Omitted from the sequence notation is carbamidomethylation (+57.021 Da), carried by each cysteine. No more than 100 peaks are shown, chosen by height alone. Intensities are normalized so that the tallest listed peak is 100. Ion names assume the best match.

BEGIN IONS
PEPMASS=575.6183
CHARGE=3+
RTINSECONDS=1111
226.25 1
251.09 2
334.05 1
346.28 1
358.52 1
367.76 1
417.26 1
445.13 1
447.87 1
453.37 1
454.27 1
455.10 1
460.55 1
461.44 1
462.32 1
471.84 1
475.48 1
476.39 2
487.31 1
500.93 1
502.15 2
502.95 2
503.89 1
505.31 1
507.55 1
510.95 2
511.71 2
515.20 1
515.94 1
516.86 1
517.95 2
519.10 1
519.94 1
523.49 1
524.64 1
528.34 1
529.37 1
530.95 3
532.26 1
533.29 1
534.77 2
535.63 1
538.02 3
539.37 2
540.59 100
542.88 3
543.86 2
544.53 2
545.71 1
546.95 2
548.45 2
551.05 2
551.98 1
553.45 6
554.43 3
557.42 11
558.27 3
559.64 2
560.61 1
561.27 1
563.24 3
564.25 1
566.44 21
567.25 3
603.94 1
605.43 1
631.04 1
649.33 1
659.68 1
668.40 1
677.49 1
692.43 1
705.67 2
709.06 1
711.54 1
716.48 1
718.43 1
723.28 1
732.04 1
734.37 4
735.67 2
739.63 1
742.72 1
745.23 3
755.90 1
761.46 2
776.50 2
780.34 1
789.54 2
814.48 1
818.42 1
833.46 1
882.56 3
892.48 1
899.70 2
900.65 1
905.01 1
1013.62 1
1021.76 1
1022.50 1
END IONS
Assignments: -
Match: unknown
Measured neutral mass: 1723.833 Da

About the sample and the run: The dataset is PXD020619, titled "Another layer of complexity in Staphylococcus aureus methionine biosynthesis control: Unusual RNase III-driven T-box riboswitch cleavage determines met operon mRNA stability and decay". organism=Staphylococcus aureus subsp. aureus str. Newman. Sample conditions: strain: Newman; material: cells; medium: chemically defined medium without methionine; treatment: methionine addition after methionine deprivation; dose: 10 mM methionine; time: 60 min after methionine addition; method: Orbitrap Elite, label-free. Proteins were digested with trypsin. Fragmentation type: CID. Fragment tolerance: 0.5 m/z.